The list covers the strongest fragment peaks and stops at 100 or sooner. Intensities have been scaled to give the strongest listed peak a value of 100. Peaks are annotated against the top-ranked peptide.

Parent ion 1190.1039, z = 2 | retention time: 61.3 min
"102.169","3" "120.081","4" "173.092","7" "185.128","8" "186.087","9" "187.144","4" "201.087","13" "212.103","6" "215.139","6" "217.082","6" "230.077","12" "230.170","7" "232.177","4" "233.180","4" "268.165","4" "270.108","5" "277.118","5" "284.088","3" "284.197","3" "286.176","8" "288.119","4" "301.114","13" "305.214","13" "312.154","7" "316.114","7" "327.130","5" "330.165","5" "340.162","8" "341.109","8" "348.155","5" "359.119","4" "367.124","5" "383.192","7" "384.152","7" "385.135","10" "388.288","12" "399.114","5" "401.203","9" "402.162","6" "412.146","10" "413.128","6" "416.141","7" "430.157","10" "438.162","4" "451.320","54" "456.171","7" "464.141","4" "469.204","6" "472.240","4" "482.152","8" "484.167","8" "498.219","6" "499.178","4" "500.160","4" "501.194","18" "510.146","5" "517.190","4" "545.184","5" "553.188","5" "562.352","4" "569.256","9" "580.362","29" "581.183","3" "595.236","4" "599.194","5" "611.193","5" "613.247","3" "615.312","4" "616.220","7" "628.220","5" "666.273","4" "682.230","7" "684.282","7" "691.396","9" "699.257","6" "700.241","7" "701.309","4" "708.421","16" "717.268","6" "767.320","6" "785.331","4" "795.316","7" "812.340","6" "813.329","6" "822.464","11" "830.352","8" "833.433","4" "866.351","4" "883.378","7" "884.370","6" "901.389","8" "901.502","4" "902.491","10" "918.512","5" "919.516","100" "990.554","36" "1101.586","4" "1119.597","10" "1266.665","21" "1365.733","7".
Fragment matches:
120.081 → imm(F)
173.092 → a2
185.128 → internal LA
186.087 → internal NA
187.144 → internal TL-CO
201.087 → b2
212.103 → internal PN
215.139 → internal TL
217.082 → internal DT
230.077 → internal DN
268.165 → internal TLA-H2O
277.118 → internal FE
284.197 → internal ALV
286.176 → internal TLA
288.119 → a3
301.114 → internal DNA
305.214 → whole tag
312.154 → internal DTL-H2O
316.114 → b3
330.165 → internal DTL
340.162 → internal PNQ
341.109 → internal EDN-H2O
348.155 → internal FEA
359.119 → internal EDN
401.203 → internal ADTL
402.162 → a4
412.146 → b4-H2O
413.128 → b4-NH3
416.141 → internal DNAD
430.157 → b4
451.320 → y1
469.204 → internal PNQE
484.167 → b5-NH3
501.194 → b5
562.352 → y2-H2O
580.362 → y2
599.194 → b6-NH3
616.220 → b6
691.396 → y3-NH3
699.257 → b7-H2O
700.241 → b7-NH3
708.421 → y3
717.268 → b7
812.340 → b8-H2O
813.329 → b8-NH3
822.464 → y4
830.352 → b8
883.378 → b9-H2O
884.370 → b9-NH3
901.389 → b9
901.502 → y5-H2O
902.491 → y5-NH3
919.516 → y5
990.554 → y6
1101.586 → y7-H2O
1119.597 → y7
1266.665 → y8
1365.733 → y9
Interpretation: AEDNADTLALVFEAPNQEK[TMTpro] (99%)
Modified residues: a TMTpro tag on K19 | Calculated monoisotopic mass: 2378.1926 Da | Error: +0.3 ppm | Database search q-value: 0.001 | Protein's organism: Homo sapiens | Order not fixed by the main ion series: A1-E2

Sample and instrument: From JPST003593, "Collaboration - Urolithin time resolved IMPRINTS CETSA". Material from Homo sapiens was analysed. Experimental condition: strain: HEK293; material: cells; fraction: 2. Cleaved with trypsin. Fragment spectra were generated by HCD and measured on Q Exactive.